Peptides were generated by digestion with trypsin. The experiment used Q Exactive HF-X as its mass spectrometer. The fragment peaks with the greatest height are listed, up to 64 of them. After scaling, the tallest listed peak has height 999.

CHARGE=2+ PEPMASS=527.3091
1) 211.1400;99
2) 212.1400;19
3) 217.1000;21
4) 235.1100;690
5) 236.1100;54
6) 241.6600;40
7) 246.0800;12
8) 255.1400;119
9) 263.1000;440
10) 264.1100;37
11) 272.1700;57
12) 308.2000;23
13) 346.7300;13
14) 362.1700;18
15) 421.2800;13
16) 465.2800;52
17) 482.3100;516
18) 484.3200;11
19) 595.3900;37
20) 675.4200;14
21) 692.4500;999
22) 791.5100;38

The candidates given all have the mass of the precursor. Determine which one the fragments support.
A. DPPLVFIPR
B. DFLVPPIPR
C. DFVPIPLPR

C (DFVPIPLPR). Series b and y, matched ions: 1 for A, 5 for B and 9 for C.

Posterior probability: 0.99
Interpreted peaks: a2+ at 235.11; y4++ at 241.66; b2+ at 263.10; y2+ at 272.17; y6++ at 346.73; b3+ at 362.17; int. PIPL at 421.28; y4-NH3+ at 465.28; y4+ at 482.31; y5+ at 595.39; y6-NH3+ at 675.42; y6+ at 692.45; y7+ at 791.51